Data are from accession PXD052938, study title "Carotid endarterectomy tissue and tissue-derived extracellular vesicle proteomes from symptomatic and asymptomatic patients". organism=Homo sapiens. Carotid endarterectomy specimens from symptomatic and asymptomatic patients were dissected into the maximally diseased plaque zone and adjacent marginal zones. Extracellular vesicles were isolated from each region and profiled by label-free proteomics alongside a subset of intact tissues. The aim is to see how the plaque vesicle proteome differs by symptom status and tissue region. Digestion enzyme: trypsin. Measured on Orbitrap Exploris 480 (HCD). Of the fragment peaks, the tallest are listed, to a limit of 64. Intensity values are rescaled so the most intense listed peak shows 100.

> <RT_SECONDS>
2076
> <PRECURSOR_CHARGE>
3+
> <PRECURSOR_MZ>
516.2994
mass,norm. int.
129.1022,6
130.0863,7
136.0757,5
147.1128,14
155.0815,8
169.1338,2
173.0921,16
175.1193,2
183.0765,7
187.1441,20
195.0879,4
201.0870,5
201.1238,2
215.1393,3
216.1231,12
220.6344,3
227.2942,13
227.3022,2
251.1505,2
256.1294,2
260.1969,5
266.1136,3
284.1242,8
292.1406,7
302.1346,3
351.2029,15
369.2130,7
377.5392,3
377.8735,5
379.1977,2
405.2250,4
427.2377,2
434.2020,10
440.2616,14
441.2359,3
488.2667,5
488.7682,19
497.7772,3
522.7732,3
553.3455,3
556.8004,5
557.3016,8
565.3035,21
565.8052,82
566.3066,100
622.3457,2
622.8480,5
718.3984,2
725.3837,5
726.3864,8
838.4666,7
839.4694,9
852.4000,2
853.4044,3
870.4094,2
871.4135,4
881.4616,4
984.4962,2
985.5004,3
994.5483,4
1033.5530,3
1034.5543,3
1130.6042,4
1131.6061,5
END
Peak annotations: 175.1193 -> y1 | 440.2616 -> y4 | 220.6344 -> y4^2 | 553.3455 -> y5 | 251.1505 -> b2 | 718.3984 -> b6 | 881.4616 -> b7 | 441.2359 -> b7^2 | 994.5483 -> b8 | 497.7772 -> b8^2 | 488.7682 -> b8-H2O^2 | 136.0757 -> immonium Y
Possible peptides:
1) LHRPDVYLLPPAR, 75%
Measured neutral mass: 1545.876 Da